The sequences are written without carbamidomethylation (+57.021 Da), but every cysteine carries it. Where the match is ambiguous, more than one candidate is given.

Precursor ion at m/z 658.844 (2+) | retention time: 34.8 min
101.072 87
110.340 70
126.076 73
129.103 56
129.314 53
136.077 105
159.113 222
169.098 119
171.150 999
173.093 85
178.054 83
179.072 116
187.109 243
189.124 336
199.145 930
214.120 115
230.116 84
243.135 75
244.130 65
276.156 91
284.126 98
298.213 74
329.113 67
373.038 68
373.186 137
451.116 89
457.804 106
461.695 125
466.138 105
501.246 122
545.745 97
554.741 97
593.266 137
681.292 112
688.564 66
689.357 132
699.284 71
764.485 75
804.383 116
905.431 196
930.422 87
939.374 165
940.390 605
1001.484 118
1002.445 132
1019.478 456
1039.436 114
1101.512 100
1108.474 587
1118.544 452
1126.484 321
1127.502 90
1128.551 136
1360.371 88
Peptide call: VVVNTDDRTQVA
Posterior probability: 99%
Competing matches: none
Elemental formula: C54H93N17O21; Calculated monoisotopic mass: 1315.6732 Da; Share of listed intensity explained: 48%; From protein: Sedoheptulose-1,7-bisphosphatase, chloroplastic (AXG93_868s1570, A0A176VK27); Location: 357-368; Neutral mass: 1315.673 Da
Fragment assignments:
y2 189.124
y6 689.357
y7 804.383
y8 905.431
y9 1019.478
y10 1118.544
b2 199.145
b3 298.213
b10 1128.551
y9-NH3 1002.445
y10-NH3 1101.512
a2 171.150
int. VN 214.120
int. TQ 230.116
int. DRT 373.186
int. DRTQ 501.246
imm. Q 101.072

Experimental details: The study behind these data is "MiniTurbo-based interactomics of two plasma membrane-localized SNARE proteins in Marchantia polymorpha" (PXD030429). Sample from Marchantia polymorpha. Peptides were produced with trypsin as the protease. Measured on Q Exactive (HCD).